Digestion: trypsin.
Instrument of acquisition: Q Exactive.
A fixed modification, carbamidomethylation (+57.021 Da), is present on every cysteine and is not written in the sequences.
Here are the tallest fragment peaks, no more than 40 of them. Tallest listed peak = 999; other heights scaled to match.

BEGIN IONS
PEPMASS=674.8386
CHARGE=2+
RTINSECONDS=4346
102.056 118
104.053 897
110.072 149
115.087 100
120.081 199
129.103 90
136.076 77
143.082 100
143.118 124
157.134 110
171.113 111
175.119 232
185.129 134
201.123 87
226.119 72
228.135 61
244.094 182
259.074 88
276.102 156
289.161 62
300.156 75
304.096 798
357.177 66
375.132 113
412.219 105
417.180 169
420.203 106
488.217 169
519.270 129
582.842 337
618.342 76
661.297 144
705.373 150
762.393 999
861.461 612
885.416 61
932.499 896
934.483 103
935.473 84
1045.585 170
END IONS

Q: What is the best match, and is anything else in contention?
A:
- DGMIAVGSVVMNR (firm, 99%)

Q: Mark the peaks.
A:
- imm. M, 104.053
- internal AV-CO, 143.118
- internal IA-CO, 157.134
- internal AV, 171.113
- y1, 175.119
- internal IA, 185.129
- internal AVG, 228.135
- a3, 276.102
- y2, 289.161
- b3, 304.096
- b4, 417.180
- y3, 420.203
- b5, 488.217
- y4, 519.270
- y5, 618.342
- y6, 705.373
- y7, 762.393
- y8, 861.461
- y9, 932.499
- y10, 1045.585

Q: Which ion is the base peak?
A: Ion y7 is the peak at m/z 762.393: the last 7 residues (GSVVMNR), charge 1+.

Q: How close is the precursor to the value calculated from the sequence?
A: Compared with the calculated m/z (674.8392), the error amounts to -0.9 ppm.